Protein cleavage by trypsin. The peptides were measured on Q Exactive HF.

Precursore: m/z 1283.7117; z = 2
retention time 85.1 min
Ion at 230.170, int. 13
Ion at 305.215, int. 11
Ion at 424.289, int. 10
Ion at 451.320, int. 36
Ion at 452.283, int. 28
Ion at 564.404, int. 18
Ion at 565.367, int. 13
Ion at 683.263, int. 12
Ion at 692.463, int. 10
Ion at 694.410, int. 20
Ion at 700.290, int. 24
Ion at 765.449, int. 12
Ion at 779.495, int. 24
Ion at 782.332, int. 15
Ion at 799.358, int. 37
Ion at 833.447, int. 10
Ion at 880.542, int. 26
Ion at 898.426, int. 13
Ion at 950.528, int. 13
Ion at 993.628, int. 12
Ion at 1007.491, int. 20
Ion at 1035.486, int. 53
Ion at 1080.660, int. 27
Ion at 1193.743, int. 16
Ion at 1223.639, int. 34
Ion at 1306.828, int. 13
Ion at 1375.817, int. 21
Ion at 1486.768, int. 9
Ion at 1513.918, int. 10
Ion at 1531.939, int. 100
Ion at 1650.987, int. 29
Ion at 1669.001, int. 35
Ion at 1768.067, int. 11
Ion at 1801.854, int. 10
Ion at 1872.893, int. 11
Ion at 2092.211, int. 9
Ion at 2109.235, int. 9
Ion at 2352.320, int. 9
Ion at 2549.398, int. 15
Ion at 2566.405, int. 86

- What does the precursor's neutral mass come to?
  2565.409 Da, which is the difference m/z − 1.00728 multiplied by 2.

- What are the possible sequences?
  * VDQDQNVVHPQLLSLTSQLK[TMTpro]	99%

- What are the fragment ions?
  305.215: cleaved tag, 451.320: y1, 452.283: PQLL internal, 564.404: y2, 683.263: b6-NH3, 692.463: y3, 700.290: b6, 779.495: y4, 782.332: b7-NH3, 799.358: b7, 880.542: y5, 898.426: b8, 993.628: y6, 1007.491: a9, 1035.486: b9, 1080.660: y7, 1193.743: y8, 1306.828: y9, 1486.768: b13, 1513.918: y11-H2O, 1531.939: y11, 1650.987: y12-H2O, 1669.001: y12, 1768.067: y13, 2092.211: y16-NH3, 2109.235: y16, 2352.320: y18, 2566.405: parent

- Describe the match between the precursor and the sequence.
  m/z calculated: 1283.7116. Resulting error: +0.1 ppm.

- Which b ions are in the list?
  b6, b7, b8, b9 and b13.

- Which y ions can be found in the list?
  y1, y2, y3, y4, y5, y6, y7, y8, y9, y11, y12, y13, y16 and y18.